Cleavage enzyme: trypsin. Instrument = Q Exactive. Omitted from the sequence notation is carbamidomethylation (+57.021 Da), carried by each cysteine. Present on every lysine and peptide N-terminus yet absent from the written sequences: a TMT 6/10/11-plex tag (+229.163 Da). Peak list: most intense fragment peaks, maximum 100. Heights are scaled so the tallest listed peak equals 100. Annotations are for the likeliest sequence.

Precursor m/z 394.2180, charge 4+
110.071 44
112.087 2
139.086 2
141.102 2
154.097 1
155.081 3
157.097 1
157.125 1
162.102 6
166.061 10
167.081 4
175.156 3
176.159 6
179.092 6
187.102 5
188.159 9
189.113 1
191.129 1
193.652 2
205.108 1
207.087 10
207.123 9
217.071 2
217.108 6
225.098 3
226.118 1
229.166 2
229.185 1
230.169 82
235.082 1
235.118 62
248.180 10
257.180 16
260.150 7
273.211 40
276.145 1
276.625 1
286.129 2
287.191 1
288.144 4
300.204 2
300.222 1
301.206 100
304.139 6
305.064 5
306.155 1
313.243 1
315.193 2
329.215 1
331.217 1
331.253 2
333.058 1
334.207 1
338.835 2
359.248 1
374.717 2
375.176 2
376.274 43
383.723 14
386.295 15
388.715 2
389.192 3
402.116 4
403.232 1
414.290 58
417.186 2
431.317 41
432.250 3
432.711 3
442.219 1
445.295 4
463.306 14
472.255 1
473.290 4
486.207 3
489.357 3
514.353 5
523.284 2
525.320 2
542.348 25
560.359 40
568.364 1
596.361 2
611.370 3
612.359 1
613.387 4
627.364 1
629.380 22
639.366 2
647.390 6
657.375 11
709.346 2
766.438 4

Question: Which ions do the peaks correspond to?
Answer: [(376.274, "y1 +K"), (463.306, "y2 +S"), (560.359, "y3 +P"), (432.711, "y5^2 +HS[+79.9663]"), (301.206, "b1 +A"), (414.290, "b2 +L"), (542.348, "b3 +Q"), (613.387, "b4 +A"), (359.248, "y1-NH3"), (445.295, "y2-H2O"), (629.380, "y4-H3PO4"), (709.346, "y4-H2O"), (315.193, "y4-H3PO4^2"), (766.438, "y5-H3PO4"), (383.723, "y5-H3PO4^2"), (432.250, "y6-H3PO4^2"), (525.320, "b3-NH3"), (596.361, "b4-NH3"), (273.211, "a1"), (386.295, "a2"), (514.353, "a3"), (207.123, "PH-CO internal"), (235.118, "PH internal"), (305.064, "HS[+79.9663] internal"), (306.155, "APH internal"), (402.116, "PHS[+79.9663] internal"), (110.071, "imm(H)"), (230.169, "cleaved tag")]

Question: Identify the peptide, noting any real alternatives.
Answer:
  ALQAPHS[+79.9663]PSK (prob. 99%)

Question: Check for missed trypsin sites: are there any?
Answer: No site was missed.

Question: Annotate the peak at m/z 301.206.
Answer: The annotation at m/z 301.206 is b1, which stands for the first residue (A), charge 1+.

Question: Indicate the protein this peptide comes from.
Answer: Pre-B-cell leukemia transcription factor-interacting protein 1 (PBXIP1, Q96AQ6), residues 37 to 46.